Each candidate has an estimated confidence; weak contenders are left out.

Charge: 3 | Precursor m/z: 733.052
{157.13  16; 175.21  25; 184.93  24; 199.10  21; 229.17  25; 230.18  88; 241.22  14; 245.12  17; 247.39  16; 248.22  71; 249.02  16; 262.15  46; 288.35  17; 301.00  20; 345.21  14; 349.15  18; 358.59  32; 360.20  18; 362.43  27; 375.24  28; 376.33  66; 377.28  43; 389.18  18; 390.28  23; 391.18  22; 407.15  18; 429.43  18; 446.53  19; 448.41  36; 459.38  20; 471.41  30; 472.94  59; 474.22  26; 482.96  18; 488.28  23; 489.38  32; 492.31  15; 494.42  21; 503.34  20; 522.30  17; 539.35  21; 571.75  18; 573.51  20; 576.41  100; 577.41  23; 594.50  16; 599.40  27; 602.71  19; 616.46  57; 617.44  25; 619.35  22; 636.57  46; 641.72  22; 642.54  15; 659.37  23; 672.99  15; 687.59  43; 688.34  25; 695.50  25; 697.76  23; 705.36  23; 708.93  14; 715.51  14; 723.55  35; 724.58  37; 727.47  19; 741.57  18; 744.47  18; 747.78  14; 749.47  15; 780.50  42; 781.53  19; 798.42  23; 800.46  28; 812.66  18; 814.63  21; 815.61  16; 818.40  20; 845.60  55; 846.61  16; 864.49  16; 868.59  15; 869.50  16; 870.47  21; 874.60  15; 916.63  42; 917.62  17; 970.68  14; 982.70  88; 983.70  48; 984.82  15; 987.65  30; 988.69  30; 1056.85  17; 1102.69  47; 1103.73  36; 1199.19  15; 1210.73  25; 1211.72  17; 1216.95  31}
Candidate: (tmt)-FAQFGSDLDAATQQLLSR
Assignment confidence: confident
Calculated mass: 2196.1378 Da
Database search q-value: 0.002
Source protein: ATP synthase F(1) complex subunit alpha, mitochondrial (ATP5F1A, P25705)
Species: Homo sapiens
Termini: one end was not made by the enzyme
Residues the ladder does not order: F1-A2, S6-D7
Interpreted peaks: 175.21 y1; 262.15 y2; 375.24 y3; 448.41 b2; 471.41 y4-NH3; 488.28 y4; 494.42 y9++; 576.41 b3; 577.41 b3 13C; 599.40 y5-NH3 or y11-H2O++; 616.46 y5; 617.44 y5 13C; 695.50 a4; 723.55 b4; 744.47 y6; 780.50 b5; 781.53 b5 13C; 845.60 y7; 846.61 y7 13C; 916.63 y8; 917.62 y8 13C; 982.70 b7; 983.70 b7 13C; 987.65 y9; 1102.69 y10; 1103.73 y10 13C; 1210.73 b9; 1211.72 b9 13C

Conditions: Sample from Homo sapiens. Protease: trypsin. MS instrument: Orbitrap Fusion | fragmentation: HCD. Low-resolution MS/MS; allow 0.5 m/z on fragment masses.